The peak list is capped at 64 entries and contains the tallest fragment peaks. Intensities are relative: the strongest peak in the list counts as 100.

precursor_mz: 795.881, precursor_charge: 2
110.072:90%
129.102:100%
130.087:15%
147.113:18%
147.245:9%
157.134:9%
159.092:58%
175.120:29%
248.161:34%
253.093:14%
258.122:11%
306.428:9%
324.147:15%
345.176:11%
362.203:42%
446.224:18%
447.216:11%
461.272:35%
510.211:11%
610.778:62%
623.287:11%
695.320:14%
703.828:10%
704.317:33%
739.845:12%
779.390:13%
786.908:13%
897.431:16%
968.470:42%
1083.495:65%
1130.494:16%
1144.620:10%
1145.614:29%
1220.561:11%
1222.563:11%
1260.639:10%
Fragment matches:
129.102 → y1-H2O
110.072 → immonium H
1083.495 → y10
610.778 → y11^2
159.092 → immonium W
968.470 → y9
362.203 → y3
461.272 → y4
248.161 → y2
147.113 → y1
1130.494 → b10
897.431 → y8
324.147 → WH internal
130.087 → y1-NH3
253.093 → HD internal
623.287 → b5
1220.561 → y11
510.211 → AWHD internal
258.122 → AW internal
345.176 → y3-NH3
703.828 → y12^2
157.134 → a2
Peptide: LAWHDAGTYDVNTK
How sure: confident
Mods: none | Theoretical neutral mass: 1589.7474 Da | Intensity explained: 76% | Backbone bonds with an ion: 9 of 13 | Observed mass: 1589.747 Da

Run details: Protease: trypsin. Instrument | Q Exactive HF.